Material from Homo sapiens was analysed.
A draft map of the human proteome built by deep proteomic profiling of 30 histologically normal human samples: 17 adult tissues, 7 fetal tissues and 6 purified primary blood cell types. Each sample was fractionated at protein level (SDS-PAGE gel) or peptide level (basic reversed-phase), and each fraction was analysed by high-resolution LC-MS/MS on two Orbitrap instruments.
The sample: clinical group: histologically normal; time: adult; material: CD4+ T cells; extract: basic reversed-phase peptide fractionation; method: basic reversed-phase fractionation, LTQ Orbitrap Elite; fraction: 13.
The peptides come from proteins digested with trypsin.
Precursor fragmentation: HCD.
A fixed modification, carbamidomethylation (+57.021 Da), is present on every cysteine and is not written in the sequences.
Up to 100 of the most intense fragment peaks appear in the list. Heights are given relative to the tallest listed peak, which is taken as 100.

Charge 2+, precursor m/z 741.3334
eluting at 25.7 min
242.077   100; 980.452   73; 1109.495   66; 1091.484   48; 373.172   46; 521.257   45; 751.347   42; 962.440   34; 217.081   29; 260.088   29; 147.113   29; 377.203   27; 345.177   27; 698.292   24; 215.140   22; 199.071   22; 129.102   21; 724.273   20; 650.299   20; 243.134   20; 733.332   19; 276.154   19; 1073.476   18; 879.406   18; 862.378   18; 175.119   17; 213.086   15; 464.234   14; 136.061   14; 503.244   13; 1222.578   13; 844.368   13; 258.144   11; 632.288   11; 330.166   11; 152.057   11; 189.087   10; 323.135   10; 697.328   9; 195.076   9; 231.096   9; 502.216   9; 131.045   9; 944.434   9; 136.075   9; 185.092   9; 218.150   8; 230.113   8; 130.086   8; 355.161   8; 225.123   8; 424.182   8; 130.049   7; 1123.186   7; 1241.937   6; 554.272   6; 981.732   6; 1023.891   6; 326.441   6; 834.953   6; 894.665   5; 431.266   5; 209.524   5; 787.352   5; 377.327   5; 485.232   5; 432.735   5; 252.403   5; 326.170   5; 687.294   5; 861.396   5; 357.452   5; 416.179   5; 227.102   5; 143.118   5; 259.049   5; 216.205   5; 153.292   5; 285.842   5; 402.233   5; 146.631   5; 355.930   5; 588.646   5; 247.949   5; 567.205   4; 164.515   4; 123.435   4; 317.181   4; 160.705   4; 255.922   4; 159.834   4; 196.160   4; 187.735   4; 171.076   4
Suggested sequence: [+43.0058]-SEIETQTEGSTEK [confident, 99%]
PTMs: carbamylation on the N-terminus; Formula: C58H96N16O29; Theoretical neutral mass: 1480.6529 Da; Mass error: -0.4 ppm; Bonds covered: 12 of 12; Source protein: Optineurin (OPTN, Q96CV9); Residues: 272-284; Residues whose order the peaks leave open: none
Annotated peaks: b2-H2O at 242.077 | y9 at 980.452 | y10 at 1109.495 | y10-H2O at 1091.484 | b3 at 373.172 | y5 at 521.257 | y7 at 751.347 | y9-H2O at 962.440 | b2 at 260.088 | y1 at 147.113 | y3 at 377.203 | a3 at 345.177 | internal EI-CO at 215.140 | y1-H2O at 129.102 | y6 at 650.299 | internal EI at 243.134 | y7-H2O at 733.332 | y2 at 276.154 | y8 at 879.406 | y8-NH3 at 862.378 | internal ET-H2O at 213.086 | y4 at 464.234 | y5-H2O at 503.244 | y11 at 1222.578 | y2-H2O at 258.144 | y6-H2O at 632.288 | internal ST at 189.087 | internal ET at 231.096 | b4 at 502.216 | b1 at 131.045 | internal TQ at 230.113 | y1-NH3 at 130.086 | b3-H2O at 355.161 | internal EI-H2O at 225.123 | y8-H2O at 861.396 | internal QTEG at 416.179 | internal ST-H2O at 171.076